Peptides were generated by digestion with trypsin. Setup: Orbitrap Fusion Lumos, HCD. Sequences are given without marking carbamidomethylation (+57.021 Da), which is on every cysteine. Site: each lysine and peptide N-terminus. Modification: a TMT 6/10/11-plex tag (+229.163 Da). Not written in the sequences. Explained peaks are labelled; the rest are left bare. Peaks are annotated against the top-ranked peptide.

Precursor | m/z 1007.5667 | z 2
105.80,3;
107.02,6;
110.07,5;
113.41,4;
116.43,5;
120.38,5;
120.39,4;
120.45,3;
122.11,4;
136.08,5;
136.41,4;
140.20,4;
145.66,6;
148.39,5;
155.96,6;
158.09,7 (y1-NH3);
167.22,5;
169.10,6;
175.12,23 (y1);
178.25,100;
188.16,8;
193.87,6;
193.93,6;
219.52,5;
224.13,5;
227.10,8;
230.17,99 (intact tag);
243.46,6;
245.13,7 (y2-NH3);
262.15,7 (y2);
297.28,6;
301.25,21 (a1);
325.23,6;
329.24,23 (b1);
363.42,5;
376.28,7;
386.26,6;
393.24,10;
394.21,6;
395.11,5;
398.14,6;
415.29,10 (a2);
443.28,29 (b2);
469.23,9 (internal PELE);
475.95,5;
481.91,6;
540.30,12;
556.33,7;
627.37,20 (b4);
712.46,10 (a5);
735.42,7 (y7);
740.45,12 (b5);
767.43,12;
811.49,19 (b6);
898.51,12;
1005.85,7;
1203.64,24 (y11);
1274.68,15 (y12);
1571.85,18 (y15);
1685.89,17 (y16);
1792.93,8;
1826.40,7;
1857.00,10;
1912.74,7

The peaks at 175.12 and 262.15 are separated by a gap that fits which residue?
A residue mass of 87.03, that of serine (S), matches the observed gap of 87.03.

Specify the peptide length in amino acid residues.
Length: 17 residues.

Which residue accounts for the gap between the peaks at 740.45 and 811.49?
Gap 71.04: alanine (A), residue mass 71.04.

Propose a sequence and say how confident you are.
VNPSIAPELEVGVFASR
How sure: secure

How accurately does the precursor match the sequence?
A theoretical m/z of 1007.5622 puts the error at +4.5 ppm.

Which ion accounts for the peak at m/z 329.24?
It is b1 at m/z 329.24: the first residue (V), charge 1+.